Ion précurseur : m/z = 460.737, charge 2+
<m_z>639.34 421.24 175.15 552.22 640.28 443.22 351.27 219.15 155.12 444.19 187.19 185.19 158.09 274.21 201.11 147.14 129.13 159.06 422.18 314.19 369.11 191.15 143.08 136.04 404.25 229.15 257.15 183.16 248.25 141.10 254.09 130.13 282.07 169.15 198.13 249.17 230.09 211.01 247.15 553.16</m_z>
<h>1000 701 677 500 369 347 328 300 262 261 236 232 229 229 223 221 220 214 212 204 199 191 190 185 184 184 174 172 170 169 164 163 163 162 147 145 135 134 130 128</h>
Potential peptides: {"(-17.03)-QAVSMFVR": 0.99}
Calculated monoisotopic mass: 919.4586 Da; Bond coverage: 6 of 7; Taxon: Mus musculus; Residues whose order the peaks leave open: Q1-A2
Peak assignments: 155.12 is a2, 158.09 is y1-NH3, 175.15 is y1, 183.16 is b2, 254.09 is a3, 257.15 is y2-NH3, 274.21 is y2, 282.07 is b3, 369.11 is b4, 404.25 is y3-NH3, 421.24 is y3, 422.18 is y3 iso1, 552.22 is y4, 553.16 is y4 iso1, 639.34 is y5, 640.28 is y5 iso1

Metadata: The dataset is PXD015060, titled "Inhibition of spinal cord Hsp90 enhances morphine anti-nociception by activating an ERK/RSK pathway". Organism(s): Mus musculus. Sample conditions: material: spinal cord lysate; extract: SDS-PAGE gel slice, in-gel trypsin digest. Instrument used: Orbitrap Fusion Lumos. Fragment masses are of low resolution, good to about 0.5 m/z.